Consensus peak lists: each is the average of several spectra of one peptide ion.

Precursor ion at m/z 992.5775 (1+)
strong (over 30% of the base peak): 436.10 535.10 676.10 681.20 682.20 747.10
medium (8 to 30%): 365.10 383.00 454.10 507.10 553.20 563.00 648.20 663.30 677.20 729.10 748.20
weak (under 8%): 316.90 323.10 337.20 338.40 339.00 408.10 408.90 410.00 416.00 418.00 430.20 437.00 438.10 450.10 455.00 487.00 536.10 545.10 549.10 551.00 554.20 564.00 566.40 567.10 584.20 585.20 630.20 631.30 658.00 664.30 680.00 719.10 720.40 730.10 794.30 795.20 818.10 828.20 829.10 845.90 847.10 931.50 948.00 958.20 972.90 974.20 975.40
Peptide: Q(pyro)SLPPGLAVK
Match probability: 0.99
PTMs: cyclisation to pyroglutamate on Q1
Elemental formula: C46H77N11O13
Bonds covered: 4 of 9
Protein match: Large ribosomal subunit protein eL38 (Rpl38, P63174)
Taxon: Rattus norvegicus
Fragment annotation: y7 (681.20), b6 (563.00), b7 (676.10), b8 (747.10), b8-H2O (729.10), a6 (535.10), a7 (648.20), b6 isotope (564.00), b7 isotope (677.20), y7 isotope (682.20), b8-H2O isotope (730.10), b8 isotope (748.20)

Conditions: The sample was sourced from Rattus norvegicus. These are CID spectra. The fragment scans are low resolution (about ±0.5 m/z).